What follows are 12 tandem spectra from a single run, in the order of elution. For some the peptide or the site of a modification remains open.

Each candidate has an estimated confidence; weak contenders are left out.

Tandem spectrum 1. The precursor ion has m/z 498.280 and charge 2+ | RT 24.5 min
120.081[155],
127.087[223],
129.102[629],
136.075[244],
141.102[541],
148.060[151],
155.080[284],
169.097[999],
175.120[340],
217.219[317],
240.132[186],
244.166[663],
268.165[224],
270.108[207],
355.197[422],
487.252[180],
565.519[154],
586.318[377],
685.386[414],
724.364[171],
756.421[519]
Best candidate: AAPAVVDQPK
ID confidence: very strong
Other candidates: none found
Mods: none
Calculated monoisotopic mass: 994.5447 Da
Marked peaks:
244.166 y2
487.252 y4
586.318 y5
685.386 y6
756.421 y7
240.132 b3
129.102 y1-H2O
355.197 y3-NH3
268.165 int PAV

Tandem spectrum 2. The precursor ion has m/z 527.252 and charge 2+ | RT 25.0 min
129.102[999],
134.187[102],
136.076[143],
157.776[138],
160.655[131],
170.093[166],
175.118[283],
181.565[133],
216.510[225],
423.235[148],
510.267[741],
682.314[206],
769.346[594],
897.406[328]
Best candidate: GVQSGDSFTR
ID confidence: very strong
Other candidates: none found
Mods: none
Calculated monoisotopic mass: 1052.4887 Da
Marked peaks:
175.118 y1
423.235 y3
510.267 y4
682.314 y6
769.346 y7
897.406 y8
129.102 a2

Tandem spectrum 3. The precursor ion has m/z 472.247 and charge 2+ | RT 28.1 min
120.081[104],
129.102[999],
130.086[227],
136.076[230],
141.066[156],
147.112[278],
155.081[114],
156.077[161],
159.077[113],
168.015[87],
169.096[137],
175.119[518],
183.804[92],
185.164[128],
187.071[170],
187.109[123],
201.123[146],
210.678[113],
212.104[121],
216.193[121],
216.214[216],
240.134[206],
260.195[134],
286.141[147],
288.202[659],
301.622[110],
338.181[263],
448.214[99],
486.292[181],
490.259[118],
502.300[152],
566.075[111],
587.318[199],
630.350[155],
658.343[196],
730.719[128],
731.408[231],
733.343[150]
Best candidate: ADVAPSDLR
ID confidence: weak
Other candidates: ADVAPSDIR [weak]
Mass alone cannot separate the I and L versions.
Marked peaks for the leading candidate:
175.119 y1
288.202 y2
490.259 y4
587.318 y5
658.343 y6
187.071 b2
286.141 b3
159.077 a2

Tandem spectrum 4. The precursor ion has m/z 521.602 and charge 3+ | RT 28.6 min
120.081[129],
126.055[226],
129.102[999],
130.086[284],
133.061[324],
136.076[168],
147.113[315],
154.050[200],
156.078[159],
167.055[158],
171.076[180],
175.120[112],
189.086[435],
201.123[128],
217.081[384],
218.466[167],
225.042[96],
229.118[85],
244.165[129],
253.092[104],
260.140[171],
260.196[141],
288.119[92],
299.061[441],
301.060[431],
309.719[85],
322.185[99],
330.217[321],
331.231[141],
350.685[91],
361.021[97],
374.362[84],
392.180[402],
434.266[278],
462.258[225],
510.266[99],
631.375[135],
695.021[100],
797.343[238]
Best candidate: SEALHHDAASGGVALK
ID confidence: strong
Other candidates: none found
Mods: none
Calculated monoisotopic mass: 1561.7849 Da
Marked peaks:
147.113 y1
260.196 y2
331.231 y3
244.165 y5²⁺
631.375 y7
217.081 b2
288.119 b3
129.102 y1-H2O
130.086 y1-NH3
189.086 a2
322.185 int ALH

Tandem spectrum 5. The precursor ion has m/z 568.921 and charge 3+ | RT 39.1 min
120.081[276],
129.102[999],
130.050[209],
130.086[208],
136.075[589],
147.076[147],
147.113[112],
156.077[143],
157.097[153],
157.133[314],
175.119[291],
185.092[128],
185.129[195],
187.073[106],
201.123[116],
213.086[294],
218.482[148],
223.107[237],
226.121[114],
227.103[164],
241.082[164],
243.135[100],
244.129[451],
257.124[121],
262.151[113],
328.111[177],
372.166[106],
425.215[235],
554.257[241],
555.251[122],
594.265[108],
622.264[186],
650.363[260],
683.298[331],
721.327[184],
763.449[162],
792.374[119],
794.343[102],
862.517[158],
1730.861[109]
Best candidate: SYAHYVATEEEYSR
ID confidence: very strong
Other candidates: none found
Mods: none
Calculated monoisotopic mass: 1703.7427 Da
Marked peaks:
175.119 y1
262.151 y2
425.215 y3
554.257 y4
683.298 y5
622.264 b5
721.327 b6
792.374 b7
794.343 y6-H2O
223.107 a2
594.265 a5
372.166 int YAH
136.075 imm(Y)

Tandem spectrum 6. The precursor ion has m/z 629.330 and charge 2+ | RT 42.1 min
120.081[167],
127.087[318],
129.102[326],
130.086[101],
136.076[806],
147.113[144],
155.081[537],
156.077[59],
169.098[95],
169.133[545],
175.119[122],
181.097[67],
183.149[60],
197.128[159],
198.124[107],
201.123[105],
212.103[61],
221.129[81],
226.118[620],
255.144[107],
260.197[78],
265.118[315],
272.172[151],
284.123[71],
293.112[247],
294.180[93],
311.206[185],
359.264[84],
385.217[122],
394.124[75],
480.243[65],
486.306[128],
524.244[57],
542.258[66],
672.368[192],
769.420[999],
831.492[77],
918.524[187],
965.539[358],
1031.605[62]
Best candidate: YEPVPGETIPR
ID confidence: very strong
Other candidates: none found
Mods: none
Calculated monoisotopic mass: 1256.6401 Da
Marked peaks:
175.119 y1
272.172 y2
486.306 y4
672.368 y6
769.420 y7
385.217 y7²⁺
965.539 y9
293.112 b2
255.144 y2-NH3
265.118 a2
127.087 int PG-CO
155.081 int PG
169.133 int PV-CO
197.128 int PV
284.123 int PGE
294.180 int PVP
480.243 int PVPGE
136.076 imm(Y)

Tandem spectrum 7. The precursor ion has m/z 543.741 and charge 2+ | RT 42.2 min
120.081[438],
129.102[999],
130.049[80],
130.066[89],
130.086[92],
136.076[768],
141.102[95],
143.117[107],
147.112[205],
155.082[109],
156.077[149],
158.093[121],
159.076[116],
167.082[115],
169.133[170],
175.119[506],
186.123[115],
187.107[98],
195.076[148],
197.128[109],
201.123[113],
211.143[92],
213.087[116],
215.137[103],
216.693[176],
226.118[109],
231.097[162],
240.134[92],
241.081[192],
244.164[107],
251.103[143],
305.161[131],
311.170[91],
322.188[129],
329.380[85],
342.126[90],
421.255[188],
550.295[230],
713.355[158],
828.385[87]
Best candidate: EEDYEVFR
ID confidence: very strong
Other candidates: none found
Mods: none
Calculated monoisotopic mass: 1085.4666 Da
Marked peaks:
175.119 y1
322.188 y2
421.255 y3
550.295 y4
713.355 y5
828.385 y6
158.093 y1-NH3
305.161 y2-NH3
241.081 b2-H2O
231.097 a2
120.081 imm(F)
136.076 imm(Y)

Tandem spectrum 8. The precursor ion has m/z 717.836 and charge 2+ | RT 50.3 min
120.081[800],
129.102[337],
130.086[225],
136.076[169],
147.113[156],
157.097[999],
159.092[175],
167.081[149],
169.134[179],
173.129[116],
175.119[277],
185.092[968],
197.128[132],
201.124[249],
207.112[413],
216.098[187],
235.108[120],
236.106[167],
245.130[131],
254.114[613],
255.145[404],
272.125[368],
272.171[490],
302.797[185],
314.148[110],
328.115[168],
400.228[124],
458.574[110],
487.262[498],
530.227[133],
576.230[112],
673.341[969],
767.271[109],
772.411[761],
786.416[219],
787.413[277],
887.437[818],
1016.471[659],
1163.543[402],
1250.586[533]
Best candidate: SPSFEDVWSQPR
ID confidence: very strong
Other candidates: none found
Mods: none
Calculated monoisotopic mass: 1433.6575 Da
Marked peaks:
175.119 y1
272.171 y2
400.228 y3
487.262 y4
673.341 y5
772.411 y6
887.437 y7
1016.471 y8
1163.543 y9
1250.586 y10
185.092 b2
272.125 b3
255.145 y2-NH3
167.081 b2-H2O
254.114 b3-H2O
530.227 b5-H2O
157.097 a2
207.112 int SF-CO
216.098 int SQ
235.108 int SF
576.230 int PSFED
120.081 imm(F)
159.092 imm(W)

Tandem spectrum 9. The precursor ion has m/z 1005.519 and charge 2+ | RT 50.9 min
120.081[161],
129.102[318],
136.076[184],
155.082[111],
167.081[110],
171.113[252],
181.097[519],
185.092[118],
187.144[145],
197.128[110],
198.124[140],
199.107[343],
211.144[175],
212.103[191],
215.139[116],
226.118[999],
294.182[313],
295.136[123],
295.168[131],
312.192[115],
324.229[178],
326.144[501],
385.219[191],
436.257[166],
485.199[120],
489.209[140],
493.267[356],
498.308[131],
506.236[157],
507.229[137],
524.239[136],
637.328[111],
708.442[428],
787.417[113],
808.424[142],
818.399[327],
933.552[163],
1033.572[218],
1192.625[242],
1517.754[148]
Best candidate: DGSPQPLLKAGGAPGGNPTLY
ID confidence: moderate
Other candidates: none found
Marked peaks:
295.168 y2
493.267 y4
818.399 y8
485.199 b5
808.424 b8
1192.625 b13
1517.754 b17
136.076 imm(Y)

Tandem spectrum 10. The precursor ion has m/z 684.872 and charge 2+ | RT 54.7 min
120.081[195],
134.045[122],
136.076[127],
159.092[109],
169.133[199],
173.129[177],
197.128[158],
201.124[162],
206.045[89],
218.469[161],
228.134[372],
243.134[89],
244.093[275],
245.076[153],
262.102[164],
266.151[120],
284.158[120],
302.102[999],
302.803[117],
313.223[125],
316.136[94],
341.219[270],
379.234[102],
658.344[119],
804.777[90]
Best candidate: GGLLIEQPVSIQD
ID confidence: weak
Other candidates: GGLIIEQPVSIQD [weak]
Mass alone cannot separate the I and L versions.
Marked peaks for the leading candidate:
134.045 y1
262.102 y2
658.344 y6
228.134 b3
341.219 b4
244.093 y2-H2O
245.076 y2-NH3
313.223 a4
266.151 int PVS-H2O
284.158 int PVS

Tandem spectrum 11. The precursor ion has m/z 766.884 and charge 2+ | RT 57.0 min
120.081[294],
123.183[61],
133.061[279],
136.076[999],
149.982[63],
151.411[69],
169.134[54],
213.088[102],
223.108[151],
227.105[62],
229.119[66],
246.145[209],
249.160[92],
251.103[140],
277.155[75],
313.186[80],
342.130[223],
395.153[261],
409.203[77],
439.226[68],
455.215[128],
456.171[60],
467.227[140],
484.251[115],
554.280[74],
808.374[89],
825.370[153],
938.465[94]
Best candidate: AGLGANPDEIVSYIN
ID confidence: strong
Other candidates: none found
Mods: none
Calculated monoisotopic mass: 1531.7518 Da
Marked peaks:
133.061 y1
246.145 y2
409.203 y3
484.251 b6
825.370 b9
938.465 b10
229.119 y2-NH3
467.227 b6-NH3
213.088 int PD
223.108 int SY-CO
249.160 int YI-CO
251.103 int SY
277.155 int YI
342.130 int PDE
455.215 int PDEI
456.171 int NPDE
554.280 int PDEIV
136.076 imm(Y)

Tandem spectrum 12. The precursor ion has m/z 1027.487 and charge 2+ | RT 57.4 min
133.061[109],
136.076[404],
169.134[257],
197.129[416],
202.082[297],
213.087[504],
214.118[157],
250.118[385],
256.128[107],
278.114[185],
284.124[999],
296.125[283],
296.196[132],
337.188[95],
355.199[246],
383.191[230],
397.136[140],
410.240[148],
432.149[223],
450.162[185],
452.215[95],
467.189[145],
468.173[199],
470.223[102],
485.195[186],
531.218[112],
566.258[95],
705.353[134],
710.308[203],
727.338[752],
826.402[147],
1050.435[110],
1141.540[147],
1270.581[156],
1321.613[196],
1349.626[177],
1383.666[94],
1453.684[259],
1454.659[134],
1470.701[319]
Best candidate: SNPDAVSLEDTVVPVVNYN + a sodium ion in place of a proton (+21.982 Da) (site open)
ID confidence: strong
Other candidates: none found
Marked peaks:
133.061 y1
296.125 y2
705.353 y6
1141.540 y10
1270.581 y11
1383.666 y12
1470.701 y13
202.082 b2
485.195 b5
1050.435 b10
1349.626 b13
278.114 y2-H2O
1453.684 y13-NH3
397.136 b4-NH3
467.189 b5-H2O
468.173 b5-NH3
566.258 b6-H2O
1321.613 a13
284.124 int PDA
296.196 int VVP
383.191 int PDAV
410.240 int PVVN
470.223 int PDAVS
136.076 imm(Y)

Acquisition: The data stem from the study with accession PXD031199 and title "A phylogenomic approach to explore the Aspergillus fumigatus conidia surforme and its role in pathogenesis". Trypsin shaving of the conidial surface of four Aspergillus species (A. fumigatus, A. fischeri, A. oerlinghausenensis, A. lentulus) in resting and swollen (4 h germinated) conidia. The aim is to find surface proteins unique to A. fumigatus. Three biological replicates per species. Sample conditions: material: conidial surface peptides (trypsin shaving); medium: potato dextrose agar. Protein digestion was performed with trypsin. The data come from Q Exactive HF.